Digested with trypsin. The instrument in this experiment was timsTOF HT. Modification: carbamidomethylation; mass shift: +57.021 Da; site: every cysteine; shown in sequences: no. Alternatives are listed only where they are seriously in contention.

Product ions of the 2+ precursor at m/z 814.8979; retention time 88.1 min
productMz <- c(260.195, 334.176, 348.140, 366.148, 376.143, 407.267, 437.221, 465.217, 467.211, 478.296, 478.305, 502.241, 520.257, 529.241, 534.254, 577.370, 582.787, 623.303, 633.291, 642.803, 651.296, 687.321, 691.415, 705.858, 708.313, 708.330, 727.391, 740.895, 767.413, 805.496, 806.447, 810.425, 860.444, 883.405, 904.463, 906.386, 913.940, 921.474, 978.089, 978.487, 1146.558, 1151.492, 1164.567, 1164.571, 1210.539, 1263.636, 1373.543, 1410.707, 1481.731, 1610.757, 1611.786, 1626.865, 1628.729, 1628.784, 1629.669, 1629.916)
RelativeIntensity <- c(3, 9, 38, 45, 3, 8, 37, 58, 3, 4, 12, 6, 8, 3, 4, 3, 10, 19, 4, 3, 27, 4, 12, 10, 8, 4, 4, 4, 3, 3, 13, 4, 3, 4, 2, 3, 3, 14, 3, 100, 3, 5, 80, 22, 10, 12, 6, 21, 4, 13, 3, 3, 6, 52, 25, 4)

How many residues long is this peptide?
It has 14 residues.

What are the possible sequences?
MSFVWGDDNVAFLK
Probability: 99%

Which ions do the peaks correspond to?
260.20 y2, 334.18 int(SFV), 348.14 b3-H2O, 366.15 b3, 407.27 y3, 437.22 a4, 465.22 b4, 478.31 y4, 520.26 int(SFVW), 577.37 y5, 582.79 y10²⁺, 623.30 a5, 633.29 b5-H2O, 651.30 b5, 691.42 y6, 705.86 y12²⁺, 708.31 b6, 806.45 y7, 921.47 y8, 978.49 y9, 1146.56 y10-H2O, 1151.49 b10, 1164.57 y10, 1263.64 y11, 1410.71 y12, 1628.78 parent

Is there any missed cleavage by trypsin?
None present.